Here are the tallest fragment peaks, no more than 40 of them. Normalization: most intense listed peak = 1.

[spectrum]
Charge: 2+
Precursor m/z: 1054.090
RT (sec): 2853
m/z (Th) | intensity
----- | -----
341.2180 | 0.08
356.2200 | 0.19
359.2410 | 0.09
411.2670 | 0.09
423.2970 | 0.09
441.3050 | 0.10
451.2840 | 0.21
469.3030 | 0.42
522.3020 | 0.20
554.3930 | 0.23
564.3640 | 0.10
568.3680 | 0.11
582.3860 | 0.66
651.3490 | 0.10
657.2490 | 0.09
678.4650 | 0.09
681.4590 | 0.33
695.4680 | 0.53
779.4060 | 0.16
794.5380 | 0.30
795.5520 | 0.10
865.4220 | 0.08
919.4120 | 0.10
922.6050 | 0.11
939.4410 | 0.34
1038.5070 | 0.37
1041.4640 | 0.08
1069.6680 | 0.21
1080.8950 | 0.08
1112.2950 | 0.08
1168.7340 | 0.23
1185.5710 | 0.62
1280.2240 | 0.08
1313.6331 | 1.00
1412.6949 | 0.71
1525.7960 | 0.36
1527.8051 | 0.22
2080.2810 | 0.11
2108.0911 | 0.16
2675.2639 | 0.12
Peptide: ELLLLLVQFVC[Carbamidomethyl]QEYLAR
Confidence in the match: highly likely
Mods: carbamidomethylation on C11; Chemical formula: C98H159N23O26S; Theoretical neutral mass: 2106.1547 Da; Matched intensity: 77%
Peak identities:
* 359.2410 = y(3)
* 522.3020 = y(4)
* 651.3490 = y(5)
* 779.4060 = y(6)
* 939.4410 = y(7)
* 1038.5070 = y(8)
* 1185.5710 = y(9)
* 1313.6331 = y(10)
* 1412.6949 = y(11)
* 1525.7960 = y(12)
* 356.2200 = b(3)
* 469.3030 = b(4)
* 582.3860 = b(5)
* 695.4680 = b(6)
* 794.5380 = b(7)
* 922.6050 = b(8)
* 1069.6680 = b(9)
* 1168.7340 = b(10)
* 451.2840 = b(4)-H2O
* 441.3050 = a(4)
* 554.3930 = a(5)
* 341.2180 = internal LVQ

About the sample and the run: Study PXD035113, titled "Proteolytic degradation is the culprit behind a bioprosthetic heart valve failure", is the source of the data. The biological source of the sample is Homo sapiens. Proteins were proteolysed with trypsin. The instrument in this experiment was maXis.